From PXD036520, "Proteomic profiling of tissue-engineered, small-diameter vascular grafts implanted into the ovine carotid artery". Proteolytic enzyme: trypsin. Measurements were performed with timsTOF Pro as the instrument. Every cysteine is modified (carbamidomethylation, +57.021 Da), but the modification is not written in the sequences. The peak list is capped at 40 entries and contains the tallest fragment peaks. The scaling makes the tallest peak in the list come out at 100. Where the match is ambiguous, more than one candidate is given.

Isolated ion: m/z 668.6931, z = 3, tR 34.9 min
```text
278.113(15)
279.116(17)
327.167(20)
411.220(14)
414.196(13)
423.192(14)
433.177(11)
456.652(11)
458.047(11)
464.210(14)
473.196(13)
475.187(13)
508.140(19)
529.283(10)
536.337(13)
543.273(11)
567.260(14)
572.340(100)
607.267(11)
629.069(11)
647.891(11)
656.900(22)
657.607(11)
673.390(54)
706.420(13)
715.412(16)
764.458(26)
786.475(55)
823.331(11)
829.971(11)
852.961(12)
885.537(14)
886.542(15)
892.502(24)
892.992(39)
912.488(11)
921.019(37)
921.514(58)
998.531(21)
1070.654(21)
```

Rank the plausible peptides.
YGGAEVDELGKVLTPTQVK
Match confidence: very strong, 99%

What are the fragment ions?
572.340 [y5]; 673.390 [y6 +T]; 786.475 [y7 +L]; 885.537 [y8 +V]; 1070.654 [y10 +GK]; 656.900 [y12(2+) +EL]; 892.502 [y17(2+)]; 921.019 [y18(2+) +G]; 278.113 [b3 +YGG]; 647.891 [y12-18(2+)]; 912.488 [y18-17(2+)]; 327.167 [int(PTQ)]; 886.542 [y8 isotope]; 921.514 [y18(2+) isotope]

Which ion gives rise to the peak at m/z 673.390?
The peak at m/z 673.390 is assigned to y6, which represents the last 6 residues (TPTQVK), charge 1+.

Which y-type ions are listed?
y5, y6, y7, y8, y10, y12, y17 and y18.

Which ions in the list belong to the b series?
b3.